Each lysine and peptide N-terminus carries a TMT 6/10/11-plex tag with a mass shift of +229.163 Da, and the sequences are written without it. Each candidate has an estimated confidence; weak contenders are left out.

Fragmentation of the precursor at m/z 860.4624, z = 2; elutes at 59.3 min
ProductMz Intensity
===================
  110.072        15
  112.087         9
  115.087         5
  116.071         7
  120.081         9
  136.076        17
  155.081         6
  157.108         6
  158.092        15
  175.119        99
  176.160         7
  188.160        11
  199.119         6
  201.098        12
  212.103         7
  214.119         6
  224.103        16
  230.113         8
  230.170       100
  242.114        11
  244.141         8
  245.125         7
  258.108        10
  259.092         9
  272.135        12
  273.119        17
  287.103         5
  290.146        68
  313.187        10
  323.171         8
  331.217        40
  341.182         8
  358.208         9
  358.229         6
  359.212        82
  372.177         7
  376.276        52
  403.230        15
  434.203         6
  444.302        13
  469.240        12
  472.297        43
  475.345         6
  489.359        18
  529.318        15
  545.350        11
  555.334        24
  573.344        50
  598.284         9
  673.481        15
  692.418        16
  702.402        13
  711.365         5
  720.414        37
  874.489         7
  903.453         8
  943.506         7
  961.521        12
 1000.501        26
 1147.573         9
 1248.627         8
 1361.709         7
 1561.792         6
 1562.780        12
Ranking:
  ELTFPGSVQEIN[Deamidated]R: 99%
Modifications: deamidation on N12 | Chemical formula: C73[13C]4H123N18[15N]O25 | Calculated mass: 1718.9042 Da | Mass error: +3.5 ppm | Explained intensity: 74% | Bond coverage: 10 of 12 | Protein match: Convicilin (cvc, Q9M3X6) | Protein's organism: Pisum sativum | Measured neutral mass: 1718.910 Da | Residues whose order the peaks leave open: V8-E10
Ions assigned: [(175.119, "y1"), (290.146, "y2"), (403.230, "y3"), (903.453, "y8"), (1000.501, "y9"), (1147.573, "y10"), (1248.627, "y11"), (1361.709, "y12"), (359.212, "b1"), (472.297, "b2"), (573.344, "b3"), (720.414, "b4"), (874.489, "b6"), (961.521, "b7"), (157.108, "y1-H2O"), (158.092, "y1-NH3"), (272.135, "y2-H2O"), (273.119, "y2-NH3"), (555.334, "b3-H2O"), (702.402, "b4-H2O"), (943.506, "b7-H2O"), (331.217, "a1"), (444.302, "a2"), (545.350, "a3"), (692.418, "a4"), (155.081, "int PG"), (224.103, "int PGS-H2O"), (230.113, "int QE-CO"), (242.114, "int PGS"), (258.108, "int QE"), (341.182, "int PGSV"), (469.240, "int PGSVQ"), (598.284, "int PGSVQE"), (112.087, "immonium R-NH3"), (120.081, "immonium F"), (230.170, "intact tag")]

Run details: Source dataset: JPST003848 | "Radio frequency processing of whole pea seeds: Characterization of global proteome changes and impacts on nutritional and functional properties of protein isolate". The sample comes from Lathyrus oleraceus subsp. oleraceus. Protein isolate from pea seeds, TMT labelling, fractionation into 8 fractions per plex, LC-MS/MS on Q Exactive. Conditions of this sample: material: seed protein isolate. Enzyme used for proteolysis: trypsin. The peptide ions were fragmented by HCD; the mass spectrometer was Q Exactive.